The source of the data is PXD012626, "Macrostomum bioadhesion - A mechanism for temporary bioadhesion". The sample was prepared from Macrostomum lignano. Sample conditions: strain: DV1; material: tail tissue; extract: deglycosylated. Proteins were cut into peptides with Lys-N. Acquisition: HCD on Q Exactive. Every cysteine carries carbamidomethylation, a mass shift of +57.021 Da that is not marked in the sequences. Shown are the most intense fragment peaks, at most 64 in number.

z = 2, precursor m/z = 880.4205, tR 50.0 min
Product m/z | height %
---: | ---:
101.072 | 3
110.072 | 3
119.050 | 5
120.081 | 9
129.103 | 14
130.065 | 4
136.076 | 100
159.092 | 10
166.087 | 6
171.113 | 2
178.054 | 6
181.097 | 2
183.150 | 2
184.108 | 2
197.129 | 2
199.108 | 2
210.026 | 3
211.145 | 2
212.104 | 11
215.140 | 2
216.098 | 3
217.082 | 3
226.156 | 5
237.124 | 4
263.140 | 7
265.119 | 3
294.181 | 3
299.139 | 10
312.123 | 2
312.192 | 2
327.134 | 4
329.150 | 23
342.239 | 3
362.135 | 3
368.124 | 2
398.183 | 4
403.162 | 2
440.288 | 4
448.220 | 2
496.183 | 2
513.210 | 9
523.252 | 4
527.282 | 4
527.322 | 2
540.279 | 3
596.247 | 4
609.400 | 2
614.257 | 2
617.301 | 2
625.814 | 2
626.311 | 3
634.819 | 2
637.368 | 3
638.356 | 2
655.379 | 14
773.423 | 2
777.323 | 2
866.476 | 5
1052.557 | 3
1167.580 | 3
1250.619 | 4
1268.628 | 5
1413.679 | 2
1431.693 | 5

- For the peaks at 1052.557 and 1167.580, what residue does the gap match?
  Between the peaks lies a gap of 115.023, matching aspartate (D), for which the residue mass is 115.027.

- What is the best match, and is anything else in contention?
  1) KPTLSQPNWDTYYF	0.99

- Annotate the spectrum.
  136.076 [immonium Y]; 329.150 [y2]; 655.379 [b6]; 212.104 [PN internal]; 159.092 [immonium W]; 299.139 [YY-CO internal]; 513.210 [PNWD internal]; 120.081 [immonium F]; 166.087 [y1]; 1268.628 [b11]; 1431.693 [b12]; 866.476 [b8]; 226.156 [b2]; 1250.619 [b11-H2O]; 237.124 [TY-CO internal]; 398.183 [PNW internal]; 327.134 [YY internal]; 527.282 [PTLSQ internal]; 440.288 [b4]; 1167.580 [b10]; 265.119 [TY internal]; 216.098 [SQ internal]; 217.082 [DT internal]; 626.311 [b11-NH3++]; 101.072 [immonium Q]; 294.181 [PTL-H2O internal]; 637.368 [b6-H2O]; 1052.557 [b9]; 181.097 [PT-H2O internal]; 634.819 [b11++]; 625.814 [b11-H2O++]; 199.108 [PT internal]; 638.356 [b6-NH3]; 1413.679 [b12-H2O]; 527.322 [b5]; 312.192 [PTL internal]; 197.129 [TL-H2O internal]; 215.140 [TL internal]; 184.108 [PN-CO internal]; 614.257 [PNWDT internal]; 777.323 [PNWDTY internal]; 403.162 [WDT internal]; 171.113 [PT-CO internal]

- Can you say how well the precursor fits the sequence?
  The m/z calculates to 880.4199, so the error is +0.6 ppm.

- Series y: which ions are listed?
  y1 and y2.